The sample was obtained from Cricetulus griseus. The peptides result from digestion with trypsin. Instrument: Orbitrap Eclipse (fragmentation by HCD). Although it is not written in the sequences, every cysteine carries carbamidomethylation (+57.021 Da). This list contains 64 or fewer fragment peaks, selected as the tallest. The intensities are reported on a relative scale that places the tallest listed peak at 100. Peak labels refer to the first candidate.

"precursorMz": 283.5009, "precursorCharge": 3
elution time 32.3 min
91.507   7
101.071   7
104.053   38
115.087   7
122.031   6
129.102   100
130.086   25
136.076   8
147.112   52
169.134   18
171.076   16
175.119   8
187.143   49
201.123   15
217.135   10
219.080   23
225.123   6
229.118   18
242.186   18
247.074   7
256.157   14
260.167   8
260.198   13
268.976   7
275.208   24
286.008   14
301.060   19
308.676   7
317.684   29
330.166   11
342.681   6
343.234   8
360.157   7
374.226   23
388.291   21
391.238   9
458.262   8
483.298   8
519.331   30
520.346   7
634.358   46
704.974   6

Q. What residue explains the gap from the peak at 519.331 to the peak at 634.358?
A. Subtraction gives 115.027, which matches the residue mass of aspartate (D) (115.027).

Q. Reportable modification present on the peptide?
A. The answer is no.

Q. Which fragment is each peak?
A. y1+ +K at 147.112, y2+ +K at 275.208, y3+ +I at 388.291, y4+ +M at 519.331, y4++ at 260.167, y5+ +D at 634.358, y5++ at 317.684, y6++ +L at 374.226, b3+ +TLD at 330.166, y1-H2O+ at 129.102, y1-NH3+ at 130.086, y5-H2O++ at 308.676, a2+ at 187.143, int(LD-CO) at 201.123, int(DM-CO) at 219.080, int(LD) at 229.118, int(IK) at 242.186, int(DM) at 247.074, int(LDM) at 360.157, M immonium at 104.053

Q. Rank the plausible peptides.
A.
  TLDMIKK, very strong